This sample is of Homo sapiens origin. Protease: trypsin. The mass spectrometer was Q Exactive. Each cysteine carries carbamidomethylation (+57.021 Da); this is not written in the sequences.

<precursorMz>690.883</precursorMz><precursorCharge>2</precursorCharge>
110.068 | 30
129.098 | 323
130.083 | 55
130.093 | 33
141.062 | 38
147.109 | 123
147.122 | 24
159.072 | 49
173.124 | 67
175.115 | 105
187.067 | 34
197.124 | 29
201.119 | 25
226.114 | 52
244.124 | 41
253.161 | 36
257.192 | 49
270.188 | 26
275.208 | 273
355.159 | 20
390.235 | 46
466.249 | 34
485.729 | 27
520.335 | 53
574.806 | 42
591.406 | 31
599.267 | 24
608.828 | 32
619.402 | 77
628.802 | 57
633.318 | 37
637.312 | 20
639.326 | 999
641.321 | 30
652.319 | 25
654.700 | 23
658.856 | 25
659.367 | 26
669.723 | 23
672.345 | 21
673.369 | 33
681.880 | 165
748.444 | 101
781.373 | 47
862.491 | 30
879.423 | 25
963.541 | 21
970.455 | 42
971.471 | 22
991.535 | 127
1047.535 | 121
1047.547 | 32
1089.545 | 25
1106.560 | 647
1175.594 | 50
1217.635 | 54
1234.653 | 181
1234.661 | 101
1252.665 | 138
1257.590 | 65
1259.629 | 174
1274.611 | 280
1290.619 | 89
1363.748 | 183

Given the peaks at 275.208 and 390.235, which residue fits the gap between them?
The spacing of 115.027 matches aspartate (D), whose residue mass is 115.027.

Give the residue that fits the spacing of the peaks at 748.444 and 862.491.
Gap: 114.047 | Match: asparagine (N) | Residue mass: 114.043

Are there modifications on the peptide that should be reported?
Negative.

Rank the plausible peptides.
IRLHVENEDKK (firm)

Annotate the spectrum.
m/z 253.161: b2-NH3
m/z 270.188: b2
m/z 275.208: y2
m/z 390.235: y3
m/z 520.335: b4
m/z 591.406: a5
m/z 608.828: b10-H2O++
m/z 619.402: b5
m/z 633.318: y5
m/z 681.880: prec-H2O++
m/z 748.444: b6
m/z 862.491: b7
m/z 963.541: a8
m/z 991.535: b8
m/z 1089.545: b9-NH3
m/z 1106.560: b9
m/z 1217.635: b10-NH3
m/z 1234.653: b10

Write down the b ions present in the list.
b2, b4, b5, b6, b7, b8, b9 and b10.

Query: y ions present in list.
y2, y3 and y5.

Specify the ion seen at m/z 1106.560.
m/z 1106.560 corresponds to b9, i.e. the first 9 residues (IRLHVENED), charge 1+.

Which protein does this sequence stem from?
Coatomer subunit delta (ARCN1, P48444), residues 313 to 323.